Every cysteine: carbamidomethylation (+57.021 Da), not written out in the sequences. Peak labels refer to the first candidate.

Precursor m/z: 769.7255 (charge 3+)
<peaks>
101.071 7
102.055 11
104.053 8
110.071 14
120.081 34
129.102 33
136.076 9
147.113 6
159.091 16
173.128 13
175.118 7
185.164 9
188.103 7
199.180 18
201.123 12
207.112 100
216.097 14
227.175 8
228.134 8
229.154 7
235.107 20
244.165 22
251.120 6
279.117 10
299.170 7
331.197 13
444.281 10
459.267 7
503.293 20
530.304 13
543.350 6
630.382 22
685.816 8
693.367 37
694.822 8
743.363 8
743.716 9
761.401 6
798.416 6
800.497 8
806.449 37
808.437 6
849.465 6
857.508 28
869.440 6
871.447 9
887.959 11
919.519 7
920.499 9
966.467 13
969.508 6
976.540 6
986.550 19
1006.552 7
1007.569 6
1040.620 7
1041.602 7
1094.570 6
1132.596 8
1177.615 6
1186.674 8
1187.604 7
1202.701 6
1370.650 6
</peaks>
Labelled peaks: y1 +R (175.118); y4 +LNG (459.267); y5 +A (530.304); y6 +Y (693.367); y7 +I (806.449); y8 +I (919.519); y9 +S (1006.552); b2 +MF (279.117); b12++ (694.822); b12-H2O++ (685.816); a2 (251.120); internal-LNA (299.170); imm(M) (104.053); imm(H) (110.071); imm(F) (120.081); imm(Y) (136.076)
Candidates, best first:
1. MFVPHYNLNANSIIYALNGR, 90%
Mods: none; Calculated mass: 2306.1630 Da; Bonds covered: 8 of 19; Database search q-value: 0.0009; Termini: one end was not made by the enzyme; Stretches of unproven order: M1-F2, V3-N11, L17-G19

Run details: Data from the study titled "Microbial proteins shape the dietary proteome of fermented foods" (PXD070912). Conditions of this sample: material: tempeh; extract: SDS lysate, S-Trap tryptic peptides. Cleavage enzyme: trypsin. Instrument: Orbitrap Exploris 480; fragmentation: HCD.